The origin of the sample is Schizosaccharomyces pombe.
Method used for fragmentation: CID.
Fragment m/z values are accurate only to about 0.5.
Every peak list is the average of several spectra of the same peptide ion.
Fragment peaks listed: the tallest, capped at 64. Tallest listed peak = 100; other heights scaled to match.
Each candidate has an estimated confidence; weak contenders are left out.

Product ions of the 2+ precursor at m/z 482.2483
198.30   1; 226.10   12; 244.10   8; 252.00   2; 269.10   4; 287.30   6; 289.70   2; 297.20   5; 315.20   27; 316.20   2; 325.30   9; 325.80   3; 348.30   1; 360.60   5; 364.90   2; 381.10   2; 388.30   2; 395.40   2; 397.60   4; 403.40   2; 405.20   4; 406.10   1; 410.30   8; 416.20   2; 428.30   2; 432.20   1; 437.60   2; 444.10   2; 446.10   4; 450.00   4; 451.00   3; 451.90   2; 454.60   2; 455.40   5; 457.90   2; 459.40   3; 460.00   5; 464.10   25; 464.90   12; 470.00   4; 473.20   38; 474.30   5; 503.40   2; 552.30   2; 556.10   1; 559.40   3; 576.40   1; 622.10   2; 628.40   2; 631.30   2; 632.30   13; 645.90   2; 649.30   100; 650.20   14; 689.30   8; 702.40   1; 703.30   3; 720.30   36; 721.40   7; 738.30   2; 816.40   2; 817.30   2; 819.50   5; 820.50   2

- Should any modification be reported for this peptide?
  No.

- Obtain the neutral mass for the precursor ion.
  The m/z less the proton mass (1.00728), all multiplied by 2, is 962.482 Da.

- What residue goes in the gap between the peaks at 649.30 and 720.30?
  Delta = 71.00; match: alanine (A) (residue mass 71.04).

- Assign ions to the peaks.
  * 649.30 = y6
* 473.20 = precursor-H2O^2+
* 720.30 = y7
* 315.20 = b4
* 650.20 = y6 iso1
* 632.30 = y6-NH3
* 226.10 = b3-H2O
* 325.30 = y6^2+
* 244.10 = b3
* 410.30 = y8^2+
* 721.40 = y7 iso1
* 297.20 = b4-H2O
* 819.50 = y8
* 405.20 = y4
* 559.40 = b6
* 552.30 = y5
* 820.50 = y8 iso1
* 631.30 = y6-H2O
* 406.10 = y4 iso1

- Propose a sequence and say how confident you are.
  GSVAPFSGNK
Confidence: 99%
Not ruled out: nothing close